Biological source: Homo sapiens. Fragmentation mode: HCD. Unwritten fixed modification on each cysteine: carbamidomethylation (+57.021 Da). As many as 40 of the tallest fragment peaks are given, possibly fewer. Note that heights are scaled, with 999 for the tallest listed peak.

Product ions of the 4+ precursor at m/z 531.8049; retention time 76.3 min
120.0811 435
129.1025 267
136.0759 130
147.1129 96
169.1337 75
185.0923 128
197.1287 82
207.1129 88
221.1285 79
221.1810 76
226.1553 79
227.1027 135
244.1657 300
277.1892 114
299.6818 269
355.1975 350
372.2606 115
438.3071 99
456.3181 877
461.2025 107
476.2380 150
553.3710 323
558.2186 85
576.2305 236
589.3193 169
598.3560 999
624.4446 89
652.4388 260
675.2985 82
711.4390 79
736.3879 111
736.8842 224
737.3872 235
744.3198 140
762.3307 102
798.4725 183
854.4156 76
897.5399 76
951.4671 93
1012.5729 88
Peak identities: y(5) at 598.3560 | b(4) at 456.3181 | Imm-F at 120.0811 | internal PEK at 355.1975 | b(5) at 553.3710 | y(2) at 244.1657 | y(5)²⁺ at 299.6818 | y(1)-H2O at 129.1025 | b(6) at 652.4388 | internal PSFED at 576.2305 | y(13)²⁺ iso1 at 737.3872 | y(13)²⁺ at 736.8842 | y(7) at 798.4725 | internal PE at 227.1027 | internal PS at 185.0923 | y(3) at 372.2606 | b(5)²⁺ at 277.1892 | internal PSFE at 461.2025 | b(4)-H2O at 438.3071 | y(1) at 147.1129 | a(6) at 624.4446 | y(9) at 1012.5729 | internal PSFEDV at 675.2985 | internal PV at 197.1287 | y(6) at 711.4390 | y(2)-H2O at 226.1553 | y(8) at 897.5399 | internal PV-CO at 169.1337
First choice: KTLLPVPSFEDVSIPEKPK
Posterior probability: 99%
Other possibilities: none
Elemental formula: C99H162N22O29
Theoretical neutral mass: 2123.1878 Da
Precursor mass error: +1.3 ppm
Precursor neutral mass: 2123.190 Da
Residues whose order the peaks leave open: K1-L4, P7-E10, P15-E16